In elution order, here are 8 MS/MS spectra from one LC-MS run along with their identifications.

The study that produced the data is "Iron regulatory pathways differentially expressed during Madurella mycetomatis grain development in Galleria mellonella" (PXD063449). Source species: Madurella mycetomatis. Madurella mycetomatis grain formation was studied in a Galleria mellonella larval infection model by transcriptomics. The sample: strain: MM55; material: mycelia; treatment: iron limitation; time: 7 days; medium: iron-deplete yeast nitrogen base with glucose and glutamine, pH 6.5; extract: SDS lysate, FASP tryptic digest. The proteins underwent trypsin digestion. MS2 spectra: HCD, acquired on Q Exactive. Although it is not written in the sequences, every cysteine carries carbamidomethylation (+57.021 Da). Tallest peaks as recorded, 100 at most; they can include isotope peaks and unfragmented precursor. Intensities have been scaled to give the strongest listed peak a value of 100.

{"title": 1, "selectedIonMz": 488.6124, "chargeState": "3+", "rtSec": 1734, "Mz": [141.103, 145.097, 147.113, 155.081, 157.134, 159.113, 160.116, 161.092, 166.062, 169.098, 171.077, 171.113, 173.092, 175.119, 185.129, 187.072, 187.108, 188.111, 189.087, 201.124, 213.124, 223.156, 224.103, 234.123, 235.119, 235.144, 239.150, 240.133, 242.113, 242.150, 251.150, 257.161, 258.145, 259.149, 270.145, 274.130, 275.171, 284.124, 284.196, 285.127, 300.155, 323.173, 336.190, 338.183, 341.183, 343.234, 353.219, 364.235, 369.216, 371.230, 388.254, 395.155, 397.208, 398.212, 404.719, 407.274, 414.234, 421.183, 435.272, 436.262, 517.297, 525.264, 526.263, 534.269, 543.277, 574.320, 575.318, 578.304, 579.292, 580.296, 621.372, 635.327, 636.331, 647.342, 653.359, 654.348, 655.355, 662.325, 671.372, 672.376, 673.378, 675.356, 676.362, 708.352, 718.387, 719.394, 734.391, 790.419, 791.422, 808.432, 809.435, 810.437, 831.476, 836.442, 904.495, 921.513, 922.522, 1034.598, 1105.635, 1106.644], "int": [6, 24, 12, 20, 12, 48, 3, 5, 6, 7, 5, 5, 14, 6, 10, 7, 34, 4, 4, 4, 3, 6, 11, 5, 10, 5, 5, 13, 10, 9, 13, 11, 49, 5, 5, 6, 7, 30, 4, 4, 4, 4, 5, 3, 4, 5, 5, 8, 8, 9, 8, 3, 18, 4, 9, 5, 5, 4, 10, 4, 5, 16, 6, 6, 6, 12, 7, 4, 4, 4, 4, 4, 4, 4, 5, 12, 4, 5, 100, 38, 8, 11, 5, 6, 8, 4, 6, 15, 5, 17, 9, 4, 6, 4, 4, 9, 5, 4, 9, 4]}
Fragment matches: 147.113 -> y1 +K | 275.171 -> y2 +Q | 388.254 -> y3 +L | 517.297 -> y4 +E | 574.320 -> y5 +G | 671.372 -> y6 +P | 336.190 -> y6 2+ | 808.432 -> y7 +H | 404.719 -> y7 2+ | 921.513 -> y8 +I | 1034.598 -> y9 +I | 1105.635 -> y10 +A | 173.092 -> b2 +AT | 257.161 -> y2-H2O | 258.145 -> y2-NH3 | 371.230 -> y3-NH3 | 653.359 -> y6-H2O | 654.348 -> y6-NH3 | 790.419 -> y7-H2O | 904.495 -> y8-NH3 | 155.081 -> b2-H2O | 242.113 -> b3-H2O | 341.183 -> b4-H2O | 145.097 -> a2 | 157.134 -> internal AI-CO | 159.113 -> internal SV-CO | 161.092 -> internal TS-CO | 169.098 -> internal SV-H2O | 171.077 -> internal TS-H2O | 171.113 -> internal VA | 185.129 -> internal AI | 187.072 -> internal GE | 187.108 -> internal SV | 189.087 -> internal TS | 223.156 -> internal IH-CO | 235.119 -> internal HP | 242.150 -> internal LQ | 251.150 -> internal IH | 284.124 -> internal PGE | 284.196 -> internal VAI | 300.155 -> internal GEL | 364.235 -> internal IIH | 397.208 -> internal PGEL | 421.183 -> internal HPGE | 435.272 -> internal AIIH | 525.264 -> internal PGELQ | 160.116 -> internal SV-CO iso1 | 188.111 -> internal SV iso1 | 259.149 -> y2-NH3 iso1 | 285.127 -> internal PGE iso1 | 398.212 -> internal PGEL iso1 | 526.263 -> internal PGELQ iso1 | 575.318 -> y5 iso1 | 655.355 -> y6-NH3 iso1 | 672.376 -> y6 iso1 | 673.378 -> y6 iso2 | 791.422 -> y7-H2O iso1 | 809.435 -> y7 iso1 | 810.437 -> y7 iso2 | 922.522 -> y8 iso1 | 1106.644 -> y10 iso1
Peptide matches:
1. ATSVAIIHPGELQK, almost certain
Mass error: +0.7 ppm; Cleavages seen: 11 of 13; Protein: Protein arg-6, mitochondrial (MMYC01_207292, A0A175VYM0); Organism: Madurella mycetomatis

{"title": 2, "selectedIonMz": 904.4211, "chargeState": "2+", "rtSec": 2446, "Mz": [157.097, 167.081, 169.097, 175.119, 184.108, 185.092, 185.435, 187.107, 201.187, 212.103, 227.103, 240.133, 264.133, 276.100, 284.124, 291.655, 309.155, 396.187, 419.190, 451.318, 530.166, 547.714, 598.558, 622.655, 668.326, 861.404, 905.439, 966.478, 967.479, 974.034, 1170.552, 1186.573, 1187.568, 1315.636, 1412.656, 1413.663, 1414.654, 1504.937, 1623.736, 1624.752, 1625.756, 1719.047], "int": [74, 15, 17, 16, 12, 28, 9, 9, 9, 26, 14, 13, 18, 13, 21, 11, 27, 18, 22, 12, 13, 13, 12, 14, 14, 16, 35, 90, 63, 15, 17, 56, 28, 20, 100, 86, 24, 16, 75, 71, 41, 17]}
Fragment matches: 175.119 -> y1 +R | 966.478 -> y8 | 1412.656 -> y12 | 185.092 -> b2 +SP | 396.187 -> b4 +PN | 167.081 -> b2-H2O | 264.133 -> b3-H2O | 157.097 -> a2 | 169.097 -> internal PA | 184.108 -> internal PN-CO | 212.103 -> internal PN | 227.103 -> internal PE | 284.124 -> internal PEG | 309.155 -> internal PPN | 967.479 -> y8 iso1 | 1413.663 -> y12 iso1 | 1414.654 -> y12 iso2
Peptide matches:
1. SPPNPEGYPAQYNFAR, highly likely
Mass error: -2.7 ppm; Cleavages seen: 4 of 15; Protein: cAMP-dependent protein kinase regulatory subunit (MMYC01_203258, A0A175W6U6); Organism: Madurella mycetomatis

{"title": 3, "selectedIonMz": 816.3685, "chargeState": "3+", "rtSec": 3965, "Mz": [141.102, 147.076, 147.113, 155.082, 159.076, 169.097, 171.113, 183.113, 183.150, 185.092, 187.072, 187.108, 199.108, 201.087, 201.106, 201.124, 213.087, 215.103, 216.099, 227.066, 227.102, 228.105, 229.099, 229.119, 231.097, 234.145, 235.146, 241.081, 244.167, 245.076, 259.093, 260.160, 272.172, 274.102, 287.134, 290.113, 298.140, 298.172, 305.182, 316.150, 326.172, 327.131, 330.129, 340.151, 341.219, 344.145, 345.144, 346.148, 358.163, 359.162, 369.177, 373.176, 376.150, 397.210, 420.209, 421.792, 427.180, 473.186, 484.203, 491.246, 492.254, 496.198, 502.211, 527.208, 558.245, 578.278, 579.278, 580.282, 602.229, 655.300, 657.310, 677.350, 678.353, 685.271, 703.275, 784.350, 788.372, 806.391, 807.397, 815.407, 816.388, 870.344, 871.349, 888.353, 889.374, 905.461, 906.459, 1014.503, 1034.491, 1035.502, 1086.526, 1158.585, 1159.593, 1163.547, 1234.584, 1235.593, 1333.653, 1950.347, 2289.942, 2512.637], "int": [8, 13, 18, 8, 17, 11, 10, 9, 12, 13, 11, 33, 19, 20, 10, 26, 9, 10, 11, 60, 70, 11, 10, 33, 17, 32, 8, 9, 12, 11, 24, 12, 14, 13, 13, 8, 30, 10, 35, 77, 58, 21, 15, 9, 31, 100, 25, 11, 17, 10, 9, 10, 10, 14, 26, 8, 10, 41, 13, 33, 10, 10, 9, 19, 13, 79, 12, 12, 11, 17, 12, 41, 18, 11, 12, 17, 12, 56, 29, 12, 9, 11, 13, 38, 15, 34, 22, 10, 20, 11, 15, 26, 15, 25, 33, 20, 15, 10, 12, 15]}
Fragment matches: 147.113 -> y1 +K | 234.145 -> y2 +S | 305.182 -> y3 +A | 420.209 -> y4 +D | 491.246 -> y5 +A | 578.278 -> y6 +S | 677.350 -> y7 +V | 806.391 -> y8 +E | 905.461 -> y9 +V | 1034.491 -> y10 +E | 1163.547 -> y11 +E | 1234.584 -> y12 +A | 1333.653 -> y13 +V | 245.076 -> b2 +[Acetyl]-SD | 344.145 -> b3 +V | 473.186 -> b4 +E | 602.229 -> b5 +E | 703.275 -> b6 +T | 888.353 -> b8 +NA | 788.372 -> y8-H2O | 227.066 -> b2-H2O | 685.271 -> b6-H2O | 870.344 -> b8-H2O | 316.150 -> a3 | 141.102 -> internal AP-CO | 159.076 -> internal SA | 169.097 -> internal AP | 171.113 -> internal VA | 187.072 -> internal AD | 187.108 -> internal VS | 199.108 -> internal PE-CO | 201.087 -> internal AE | 201.124 -> internal VE-CO | 213.087 -> internal ET-H2O | 215.103 -> internal DV | 216.099 -> internal TN | 227.102 -> internal PE | 229.119 -> internal VE | 231.097 -> internal ET | 241.081 -> internal EE-H2O | 259.093 -> internal EE | 274.102 -> internal SAD | 287.134 -> internal TNA | 298.140 -> internal APE | 326.172 -> internal PEV | 330.129 -> internal AEE | 340.151 -> internal VEE-H2O | 358.163 -> internal VEE | 397.210 -> internal APEV | 228.105 -> internal PE iso1 | 235.146 -> y2 iso1 | 492.254 -> y5 iso1 | 579.278 -> y6 iso1 | 678.353 -> y7 iso1 | 807.397 -> y8 iso1 | 871.349 -> b8-H2O iso1 | 906.459 -> y9 iso1 | 1035.502 -> y10 iso1 | 1235.593 -> y12 iso1
Peptide matches:
1. [Acetyl]-SDVEETNAPEVAEEVEVSADASK, almost certain
Mass error: -1.4 ppm; Cleavages seen: 19 of 22; Protein: 40S ribosomal protein S12 (MMYC01_208485, A0A175VQW5); Organism: Madurella mycetomatis

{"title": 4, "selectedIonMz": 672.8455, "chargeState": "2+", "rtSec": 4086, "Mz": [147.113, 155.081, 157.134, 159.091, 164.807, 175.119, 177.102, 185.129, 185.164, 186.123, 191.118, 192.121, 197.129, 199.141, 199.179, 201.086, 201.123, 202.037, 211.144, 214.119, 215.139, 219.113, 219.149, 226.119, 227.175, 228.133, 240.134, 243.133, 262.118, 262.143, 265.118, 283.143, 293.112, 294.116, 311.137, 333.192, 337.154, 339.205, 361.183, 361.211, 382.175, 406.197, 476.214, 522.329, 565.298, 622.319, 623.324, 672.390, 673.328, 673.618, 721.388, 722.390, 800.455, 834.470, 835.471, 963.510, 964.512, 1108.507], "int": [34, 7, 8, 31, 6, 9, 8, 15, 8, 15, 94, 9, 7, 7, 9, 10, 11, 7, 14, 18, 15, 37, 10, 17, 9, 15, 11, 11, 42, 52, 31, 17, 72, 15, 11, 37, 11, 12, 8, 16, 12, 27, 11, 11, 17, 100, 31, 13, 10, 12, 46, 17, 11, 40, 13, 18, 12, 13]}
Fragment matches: 147.113 -> y1 +K | 262.143 -> y2 +D | 361.211 -> y3 +V | 565.298 -> y5 +GF | 622.319 -> y6 +G | 721.388 -> y7 +V | 834.470 -> y8 +L | 963.510 -> y9 +E | 219.113 -> b2 +AF | 382.175 -> b3 +Y | 191.118 -> a2 | 214.119 -> internal VGG | 215.139 -> internal EL-CO | 243.133 -> internal EL | 262.118 -> internal GGF | 265.118 -> internal YE-CO | 283.143 -> internal FY-CO | 293.112 -> internal YE | 311.137 -> internal FY | 406.197 -> internal YEL | 192.121 -> a2 iso1 | 294.116 -> internal YE iso1 | 623.324 -> y6 iso1 | 722.390 -> y7 iso1 | 835.471 -> y8 iso1 | 964.512 -> y9 iso1
Peptide matches:
1. AFYELVGGFVDK, almost certain
Mass error: +0.2 ppm; Cleavages seen: 9 of 11; Protein: NADH-ubiquinone oxidoreductase 78 kDa subunit, mitochondrial (MMYC01_201397, A0A175WCI6); Organism: Madurella mycetomatis

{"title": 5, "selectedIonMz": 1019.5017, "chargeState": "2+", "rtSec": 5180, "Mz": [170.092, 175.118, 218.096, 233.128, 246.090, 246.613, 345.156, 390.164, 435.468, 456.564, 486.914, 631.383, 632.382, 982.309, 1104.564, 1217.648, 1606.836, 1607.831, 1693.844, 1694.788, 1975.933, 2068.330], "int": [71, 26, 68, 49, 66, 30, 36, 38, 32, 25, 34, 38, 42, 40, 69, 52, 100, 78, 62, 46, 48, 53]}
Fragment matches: 175.118 -> y1 +R | 631.383 -> y5 | 1104.564 -> y9 | 1217.648 -> y10 +I | 1606.836 -> y13 +PYE | 1693.844 -> y14 +S | 246.090 -> b2 +NM | 345.156 -> b3 +V | 218.096 -> a2 | 390.164 -> internal PYE | 1607.831 -> y13 iso1
Peptide matches:
1. NMVSPYEINLMDELTLR, highly likely
Mass error: -1.1 ppm; Cleavages seen: 7 of 16; Protein: ATP-dependent RNA helicase DHH1 (MMYC01_202787, A0A175WBI9); Organism: Madurella mycetomatis

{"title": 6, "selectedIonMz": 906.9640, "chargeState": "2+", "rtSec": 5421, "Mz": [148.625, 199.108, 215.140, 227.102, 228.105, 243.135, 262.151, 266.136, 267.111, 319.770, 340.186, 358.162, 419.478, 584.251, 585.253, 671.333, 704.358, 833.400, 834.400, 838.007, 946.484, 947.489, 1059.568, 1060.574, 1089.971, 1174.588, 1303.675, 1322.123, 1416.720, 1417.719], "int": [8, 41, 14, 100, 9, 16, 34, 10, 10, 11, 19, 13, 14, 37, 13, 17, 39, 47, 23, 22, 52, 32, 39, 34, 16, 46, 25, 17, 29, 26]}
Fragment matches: 262.151 -> y2 +SR | 704.358 -> y6 | 833.400 -> y7 +E | 946.484 -> y8 +I | 1059.568 -> y9 +L | 1174.588 -> y10 +D | 1416.720 -> y12 +IE | 199.108 -> internal PE-CO | 215.140 -> internal EI-CO | 227.102 -> internal PE | 243.135 -> internal EI | 340.186 -> internal PEI | 358.162 -> internal IED | 228.105 -> internal PE iso1 | 834.400 -> y7 iso1 | 947.489 -> y8 iso1 | 1060.574 -> y9 iso1 | 1417.719 -> y12 iso1
Peptide matches:
1. AVPEIEDLIEAELESR, highly likely
Mass error: -1.0 ppm; Cleavages seen: 7 of 15; Protein: General negative regulator of transcription subunit 1 (MMYC01_209774, A0A175VRD1); Organism: Madurella mycetomatis

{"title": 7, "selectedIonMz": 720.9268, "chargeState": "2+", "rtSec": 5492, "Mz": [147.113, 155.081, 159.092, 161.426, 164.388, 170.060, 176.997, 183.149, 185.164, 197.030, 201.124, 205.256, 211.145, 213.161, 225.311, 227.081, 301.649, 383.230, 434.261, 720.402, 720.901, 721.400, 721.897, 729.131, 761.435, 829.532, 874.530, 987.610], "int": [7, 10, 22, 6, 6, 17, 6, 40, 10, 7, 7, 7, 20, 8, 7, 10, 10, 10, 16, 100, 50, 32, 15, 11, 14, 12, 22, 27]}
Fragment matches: 147.113 -> y1 +K | 434.261 -> y4 +TSV | 761.435 -> y7 +DVL | 874.530 -> y8 +I | 987.610 -> y9 +L | 159.092 -> imm W
Peptide matches:
1. WGPILIDVLTSVK, highly likely
Mass error: +0.2 ppm; Cleavages seen: 5 of 12; Protein: Sulfite reductase [NADPH] subunit beta (MMYC01_205688, A0A175W523); Organism: Madurella mycetomatis

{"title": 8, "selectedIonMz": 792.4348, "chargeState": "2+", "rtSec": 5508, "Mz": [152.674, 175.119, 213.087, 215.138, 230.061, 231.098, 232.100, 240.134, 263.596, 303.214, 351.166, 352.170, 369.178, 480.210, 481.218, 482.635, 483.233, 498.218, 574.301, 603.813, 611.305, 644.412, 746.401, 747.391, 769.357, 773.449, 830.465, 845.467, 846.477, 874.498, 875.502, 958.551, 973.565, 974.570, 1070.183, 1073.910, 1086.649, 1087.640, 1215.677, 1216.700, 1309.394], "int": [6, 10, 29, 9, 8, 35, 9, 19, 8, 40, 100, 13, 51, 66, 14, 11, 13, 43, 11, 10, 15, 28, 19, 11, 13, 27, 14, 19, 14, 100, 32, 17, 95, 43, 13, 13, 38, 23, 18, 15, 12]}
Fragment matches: 303.214 -> y2 +RK | 644.412 -> y5 +ILD | 773.449 -> y6 +E | 874.498 -> y7 +T | 973.565 -> y8 +V | 1086.649 -> y9 +I | 1215.677 -> y10 +E | 369.178 -> b4 | 498.218 -> b5 +E | 611.305 -> b6 +I | 351.166 -> b4-H2O | 480.210 -> b5-H2O | 240.134 -> a3 | 213.087 -> internal TE-H2O | 231.098 -> internal TE | 232.100 -> internal TE iso1 | 352.170 -> b4-H2O iso1 | 875.502 -> y7 iso1 | 974.570 -> y8 iso1
Peptide matches:
1. [Gln->pyro-Glu]-QGVTEIVTEILDRK, almost certain
Mass error: -1.0 ppm; Cleavages seen: 7 of 13; Protein: 3-hydroxyisobutyryl-CoA hydrolase (MMYC01_204207, A0A175W349); Organism: Madurella mycetomatis